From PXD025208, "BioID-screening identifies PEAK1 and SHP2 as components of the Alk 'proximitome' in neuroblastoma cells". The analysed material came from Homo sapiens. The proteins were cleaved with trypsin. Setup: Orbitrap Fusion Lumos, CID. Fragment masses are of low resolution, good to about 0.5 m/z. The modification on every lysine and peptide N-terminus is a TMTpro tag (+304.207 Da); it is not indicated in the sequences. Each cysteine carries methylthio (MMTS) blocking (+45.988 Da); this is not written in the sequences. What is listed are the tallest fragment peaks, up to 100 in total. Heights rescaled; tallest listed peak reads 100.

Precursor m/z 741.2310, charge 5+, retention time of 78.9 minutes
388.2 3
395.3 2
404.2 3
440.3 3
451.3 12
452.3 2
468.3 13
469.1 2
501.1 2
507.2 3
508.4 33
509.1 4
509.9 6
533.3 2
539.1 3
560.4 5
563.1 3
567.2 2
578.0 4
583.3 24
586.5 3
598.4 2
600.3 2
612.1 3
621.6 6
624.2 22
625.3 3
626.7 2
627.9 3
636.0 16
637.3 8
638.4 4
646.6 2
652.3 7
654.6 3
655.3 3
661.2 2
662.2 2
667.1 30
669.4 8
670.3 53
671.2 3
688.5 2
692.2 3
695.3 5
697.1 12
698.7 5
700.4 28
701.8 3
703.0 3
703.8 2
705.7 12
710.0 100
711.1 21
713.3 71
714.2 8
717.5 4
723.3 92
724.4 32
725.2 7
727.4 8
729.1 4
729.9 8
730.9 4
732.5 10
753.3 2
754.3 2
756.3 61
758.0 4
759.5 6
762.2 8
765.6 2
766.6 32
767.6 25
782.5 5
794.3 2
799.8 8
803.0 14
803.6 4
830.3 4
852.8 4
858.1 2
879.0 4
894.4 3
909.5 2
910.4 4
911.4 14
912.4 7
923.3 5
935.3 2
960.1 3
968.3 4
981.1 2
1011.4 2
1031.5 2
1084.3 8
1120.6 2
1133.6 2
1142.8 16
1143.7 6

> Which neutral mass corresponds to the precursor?
The neutral mass is 3701.119 Da, from (m/z − 1.00728) × 5.

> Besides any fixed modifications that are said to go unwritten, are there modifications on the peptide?
Nope.

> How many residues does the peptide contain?
Peptide length = 28 residues.

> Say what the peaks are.
y1 at 451.3; y1 isotope at 452.3; y2 at 508.4; y3 at 637.3; y3 isotope at 638.4; b8²⁺ at 667.1; y11²⁺ at 710.0; y4-H2O at 732.5; b10²⁺ at 766.6; y13²⁺ at 803.0; b16-H2O²⁺ at 1084.3; b17²⁺ at 1142.8

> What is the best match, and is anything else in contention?
GGKPGLTIQAPQLEVSVPSANIEGLEGK
Assignment confidence: 0.99
Other possibilities: none found

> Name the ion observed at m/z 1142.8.
You are looking at b17²⁺ at m/z 1142.8, which corresponds to the first 17 residues (GGKPGLTIQAPQLEVSV), charge 2+.

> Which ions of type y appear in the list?
y1, y2, y3, y11 and y13.

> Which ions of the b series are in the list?
b8, b10 and b17.